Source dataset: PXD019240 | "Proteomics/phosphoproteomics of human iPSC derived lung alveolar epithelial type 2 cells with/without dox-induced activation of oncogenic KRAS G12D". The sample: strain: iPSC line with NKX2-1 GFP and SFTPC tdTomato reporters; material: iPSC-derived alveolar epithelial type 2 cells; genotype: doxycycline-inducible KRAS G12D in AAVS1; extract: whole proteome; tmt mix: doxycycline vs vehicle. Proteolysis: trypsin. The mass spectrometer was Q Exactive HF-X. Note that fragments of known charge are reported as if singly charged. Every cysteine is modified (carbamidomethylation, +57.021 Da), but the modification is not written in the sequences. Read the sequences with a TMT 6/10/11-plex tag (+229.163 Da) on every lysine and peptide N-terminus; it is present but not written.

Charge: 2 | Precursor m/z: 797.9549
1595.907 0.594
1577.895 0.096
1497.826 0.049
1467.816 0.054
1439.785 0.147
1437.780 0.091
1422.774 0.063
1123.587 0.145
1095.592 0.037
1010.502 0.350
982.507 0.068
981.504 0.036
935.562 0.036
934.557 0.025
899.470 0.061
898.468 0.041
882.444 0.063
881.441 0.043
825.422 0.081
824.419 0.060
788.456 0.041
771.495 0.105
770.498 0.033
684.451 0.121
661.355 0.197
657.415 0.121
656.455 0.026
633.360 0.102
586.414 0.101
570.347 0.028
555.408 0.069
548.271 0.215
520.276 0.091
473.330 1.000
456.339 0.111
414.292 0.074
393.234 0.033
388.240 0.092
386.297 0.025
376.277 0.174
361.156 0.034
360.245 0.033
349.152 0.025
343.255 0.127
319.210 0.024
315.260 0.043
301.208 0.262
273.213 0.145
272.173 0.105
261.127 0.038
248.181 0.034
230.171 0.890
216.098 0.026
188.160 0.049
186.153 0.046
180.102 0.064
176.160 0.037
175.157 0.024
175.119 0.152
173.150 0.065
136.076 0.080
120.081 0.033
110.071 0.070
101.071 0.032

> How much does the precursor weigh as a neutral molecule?
The value is 1593.895 Da, the product of (m/z − 1.00728) and 2.

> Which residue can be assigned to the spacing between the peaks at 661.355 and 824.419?
A difference of 163.064 is observed; it matches tyrosine (Y), residue mass 163.063.

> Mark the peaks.
y(1) +K at 376.277, y(2) +P at 473.330, y(3) +L at 586.414, y(5) +GQ at 771.495, y(6) +Y at 934.557, b(1) +A at 301.208, b(2) +S at 388.240, b(3) +C at 548.271, b(4) +L at 661.355, b(5) +Y at 824.419, b(6) +G at 881.441, a(1) at 273.213, a(2) at 360.245, a(3) at 520.276, a(4) at 633.360, int(YGQ) at 349.152, int(SCL) at 361.156, imm Q at 101.071, imm Y at 136.076, cleaved tag at 230.171

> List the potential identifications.
ASCLYGQLPK [firm]